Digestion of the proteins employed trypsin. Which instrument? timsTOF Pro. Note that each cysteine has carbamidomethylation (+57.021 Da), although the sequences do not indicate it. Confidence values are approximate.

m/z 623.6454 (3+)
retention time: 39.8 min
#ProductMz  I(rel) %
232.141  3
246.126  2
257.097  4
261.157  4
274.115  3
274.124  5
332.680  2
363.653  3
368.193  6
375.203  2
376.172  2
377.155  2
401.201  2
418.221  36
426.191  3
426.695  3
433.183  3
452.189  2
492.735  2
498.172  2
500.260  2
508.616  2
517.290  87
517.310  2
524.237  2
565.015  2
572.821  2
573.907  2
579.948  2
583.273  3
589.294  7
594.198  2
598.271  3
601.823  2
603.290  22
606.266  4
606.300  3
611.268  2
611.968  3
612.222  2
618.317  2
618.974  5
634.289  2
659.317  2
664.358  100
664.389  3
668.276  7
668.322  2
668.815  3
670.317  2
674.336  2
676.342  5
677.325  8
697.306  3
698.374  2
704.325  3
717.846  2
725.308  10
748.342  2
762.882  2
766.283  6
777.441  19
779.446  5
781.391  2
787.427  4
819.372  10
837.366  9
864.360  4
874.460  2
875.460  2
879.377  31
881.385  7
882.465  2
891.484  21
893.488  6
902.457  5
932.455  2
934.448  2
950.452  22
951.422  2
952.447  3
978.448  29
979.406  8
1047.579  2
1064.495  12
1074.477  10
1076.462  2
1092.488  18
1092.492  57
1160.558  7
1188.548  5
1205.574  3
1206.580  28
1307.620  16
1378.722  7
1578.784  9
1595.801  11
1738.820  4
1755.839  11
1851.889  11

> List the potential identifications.
LCAEHGGPGVNLFVWGR (confidence 99%)

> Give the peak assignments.
664.358	y5
517.290	y4
418.221	y3
879.377	b9
978.448	b10
603.290	b12++
950.452	a10
891.484	y7
777.441	y6
1092.488	b11
1064.495	a11
1755.839	y16
1595.801	y15
725.308	b7
1074.477	b11-H2O
1578.784	y15-NH3
668.276	b6
368.193	int PGVN
1188.548	b12-NH3
274.124	b2
1738.820	y16-NH3
232.141	y2
697.306	a7
1205.574	b12
572.821	y10++
500.260	y4-NH3
611.268	b5
717.846	b14-NH3++
375.203	int NLF
332.680	y5++
762.882	y14++
1047.579	y9
874.460	y7-NH3
698.374	y13++
246.126	a2